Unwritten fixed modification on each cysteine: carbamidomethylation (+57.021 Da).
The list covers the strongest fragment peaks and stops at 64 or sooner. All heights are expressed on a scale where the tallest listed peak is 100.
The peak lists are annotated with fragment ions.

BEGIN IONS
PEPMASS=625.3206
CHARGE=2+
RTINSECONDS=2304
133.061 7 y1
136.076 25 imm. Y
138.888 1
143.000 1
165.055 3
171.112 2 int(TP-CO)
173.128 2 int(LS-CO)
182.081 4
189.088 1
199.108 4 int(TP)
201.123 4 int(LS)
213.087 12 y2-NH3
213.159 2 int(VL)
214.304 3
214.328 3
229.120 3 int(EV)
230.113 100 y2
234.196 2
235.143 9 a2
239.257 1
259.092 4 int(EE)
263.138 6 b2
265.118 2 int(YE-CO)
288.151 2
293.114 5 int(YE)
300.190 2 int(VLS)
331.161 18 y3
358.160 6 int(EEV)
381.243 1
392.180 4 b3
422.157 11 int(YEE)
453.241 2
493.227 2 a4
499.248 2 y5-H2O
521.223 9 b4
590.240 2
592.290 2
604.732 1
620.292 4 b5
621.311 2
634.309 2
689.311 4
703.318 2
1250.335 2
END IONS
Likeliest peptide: VYEEVLSVTPN
Estimated probability: 0.99
Molecular formula: C56H88N12O20
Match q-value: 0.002
Protein match: Aspartyl/asparaginyl beta-hydroxylase (ASPH, Q12797)
Residues: 476-486
Residues the ladder does not order: V1-Y2, L6-V8

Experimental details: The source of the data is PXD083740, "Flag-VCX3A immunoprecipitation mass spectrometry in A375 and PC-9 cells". Sample origin: Homo sapiens. Sample details: material: nuclear extract; genotype: doxycycline-inducible 3xFlag-VCX3A; extract: anti-Flag immunoprecipitate. Protein digestion was performed with trypsin. Instrument = Q Exactive HF; fragmentation = HCD.